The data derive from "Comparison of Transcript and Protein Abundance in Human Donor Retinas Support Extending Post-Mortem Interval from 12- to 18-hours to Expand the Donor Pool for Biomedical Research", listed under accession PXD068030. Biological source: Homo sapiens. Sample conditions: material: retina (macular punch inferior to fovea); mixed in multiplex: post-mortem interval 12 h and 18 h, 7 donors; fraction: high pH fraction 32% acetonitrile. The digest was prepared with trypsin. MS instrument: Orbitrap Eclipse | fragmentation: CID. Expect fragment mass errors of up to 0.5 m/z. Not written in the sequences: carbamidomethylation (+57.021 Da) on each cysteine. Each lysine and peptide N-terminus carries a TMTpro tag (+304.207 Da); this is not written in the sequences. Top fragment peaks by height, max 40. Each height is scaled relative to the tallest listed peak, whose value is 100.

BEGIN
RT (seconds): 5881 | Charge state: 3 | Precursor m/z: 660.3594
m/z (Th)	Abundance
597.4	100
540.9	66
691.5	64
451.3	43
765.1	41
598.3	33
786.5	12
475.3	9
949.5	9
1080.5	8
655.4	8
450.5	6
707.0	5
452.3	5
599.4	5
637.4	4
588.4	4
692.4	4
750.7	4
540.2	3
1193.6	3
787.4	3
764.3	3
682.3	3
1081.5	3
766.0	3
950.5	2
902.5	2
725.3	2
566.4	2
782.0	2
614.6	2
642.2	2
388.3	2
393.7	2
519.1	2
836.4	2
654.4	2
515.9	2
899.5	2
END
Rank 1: FDDPGLMLMGFK
Confidence in the match: 99%
Modifications: only the fixed ones
Formula: C79[13C]14H145N15[15N]4O23S2
Theoretical neutral mass: 1978.0553 Da
Error: +0.5 ppm
Bonds covered: 10 of 11
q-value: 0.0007
Protein: X-ray repair cross-complementing protein 6 (XRCC6, P12956)
Residues: 340-351
Species: Homo sapiens
Observed mass: 1978.056 Da
Residues the ladder does not order: P4-G5
Assigned peaks: 450.5 = y5(2+); 451.3 = y1; 452.3 = b1; 475.3 = b6(2+); 540.9 = b7(2+); 588.4 = b8-H2O(2+); 597.4 = b8(2+); 598.3 = y2; 599.4 = y2+i; 637.4 = y3-H2O; 655.4 = y3; 682.3 = b3; 691.5 = b10(2+); 707.0 = y10(2+); 765.1 = b11(2+); 786.5 = y4; 787.4 = y4+i; 836.4 = b5; 899.5 = y5; 949.5 = b6; 950.5 = b6+i; 1080.5 = b7; 1081.5 = b7+i; 1193.6 = b8